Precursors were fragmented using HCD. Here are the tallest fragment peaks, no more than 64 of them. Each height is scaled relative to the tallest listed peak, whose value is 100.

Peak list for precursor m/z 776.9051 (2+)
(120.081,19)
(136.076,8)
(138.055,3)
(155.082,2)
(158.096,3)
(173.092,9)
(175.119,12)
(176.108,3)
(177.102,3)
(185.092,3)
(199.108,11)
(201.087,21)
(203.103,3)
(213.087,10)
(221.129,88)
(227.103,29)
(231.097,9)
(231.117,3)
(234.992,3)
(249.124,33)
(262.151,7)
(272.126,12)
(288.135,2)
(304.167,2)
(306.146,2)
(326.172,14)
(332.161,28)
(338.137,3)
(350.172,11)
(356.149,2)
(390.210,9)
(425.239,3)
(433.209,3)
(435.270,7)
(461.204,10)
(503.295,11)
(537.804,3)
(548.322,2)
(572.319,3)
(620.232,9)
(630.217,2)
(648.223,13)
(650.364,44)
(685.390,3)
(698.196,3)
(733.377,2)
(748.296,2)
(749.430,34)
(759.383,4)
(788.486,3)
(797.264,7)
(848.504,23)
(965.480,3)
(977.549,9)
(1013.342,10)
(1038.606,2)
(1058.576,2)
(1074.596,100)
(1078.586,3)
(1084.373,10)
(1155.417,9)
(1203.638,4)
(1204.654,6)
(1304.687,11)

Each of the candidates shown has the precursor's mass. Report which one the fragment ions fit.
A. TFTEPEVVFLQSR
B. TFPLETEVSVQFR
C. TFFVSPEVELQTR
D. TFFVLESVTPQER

A
The b and y ion matches total 14 for A, 3 for B, 3 for C and 4 for D.

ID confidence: almost certain
Assignments:
120.081  F immonium
175.119  y1
199.108  int. EP-CO
203.103  int. TE-CO
213.087  int. TE-H2O
221.129  a2
227.103  int. EP
231.097  int. TE
249.124  b2
262.151  y2
326.172  int. PEV
332.161  b3-H2O
338.137  int. EPE-H2O
350.172  b3
356.149  int. EPE
390.210  y3
425.239  int. PEVV
461.204  b4-H2O
503.295  y4
537.804  y9^2+
650.364  y5
685.390  int. PEVVFL
749.430  y6
848.504  y7
977.549  y8
1074.596  y9
1203.638  y10
1304.687  y11